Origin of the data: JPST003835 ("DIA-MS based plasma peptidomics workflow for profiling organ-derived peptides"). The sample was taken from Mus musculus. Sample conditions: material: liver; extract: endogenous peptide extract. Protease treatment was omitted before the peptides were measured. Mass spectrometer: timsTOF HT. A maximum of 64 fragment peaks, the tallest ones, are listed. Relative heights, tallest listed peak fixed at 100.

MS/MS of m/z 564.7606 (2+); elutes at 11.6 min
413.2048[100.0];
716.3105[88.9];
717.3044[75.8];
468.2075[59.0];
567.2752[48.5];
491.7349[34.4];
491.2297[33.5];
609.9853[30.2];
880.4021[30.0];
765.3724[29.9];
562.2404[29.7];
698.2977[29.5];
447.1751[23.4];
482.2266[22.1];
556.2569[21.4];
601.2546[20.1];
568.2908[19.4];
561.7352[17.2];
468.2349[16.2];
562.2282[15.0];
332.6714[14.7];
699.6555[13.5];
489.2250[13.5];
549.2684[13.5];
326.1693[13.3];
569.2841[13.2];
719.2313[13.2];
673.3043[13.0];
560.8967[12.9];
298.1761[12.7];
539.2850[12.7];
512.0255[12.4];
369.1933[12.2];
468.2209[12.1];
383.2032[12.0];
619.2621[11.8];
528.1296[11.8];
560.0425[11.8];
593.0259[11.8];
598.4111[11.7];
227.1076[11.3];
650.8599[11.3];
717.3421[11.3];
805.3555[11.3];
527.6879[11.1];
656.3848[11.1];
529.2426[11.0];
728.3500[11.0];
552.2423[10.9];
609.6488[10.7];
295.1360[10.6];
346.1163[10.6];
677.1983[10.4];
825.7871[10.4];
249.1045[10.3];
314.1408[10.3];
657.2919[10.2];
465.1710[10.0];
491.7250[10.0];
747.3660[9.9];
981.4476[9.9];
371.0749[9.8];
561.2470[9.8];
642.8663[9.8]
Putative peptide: PEVSPGPTDTE (99%)
Formula: C47H73N11O21 | Calculated monoisotopic mass: 1127.4982 Da | Precursor mass error: +7.4 ppm | Intensity explained: 43% | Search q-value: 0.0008 | Protein: Carbamoyl-phosphate synthase [ammonia], mitochondrial (Cps1, Q8C196) | Species: Mus musculus | Measured neutral mass: 1127.507 Da | Stretches of unproven order: P1-V3, P7-T8
Peak identities: y2+ at 249.1045; a3+ at 298.1761; b3+ at 326.1693; b4+ at 413.2048; y4-H2O+ at 447.1751; int(PGPTD) at 468.2075; b6-H2O+ at 549.2684; y5+ at 562.2404; b6+ at 567.2752; y6-H2O+ at 601.2546; y6+ at 619.2621; y7-H2O+ at 698.2977; y7+ at 716.3105; b8-H2O+ at 747.3660; b8+ at 765.3724; b9+ at 880.4021; b10+ at 981.4476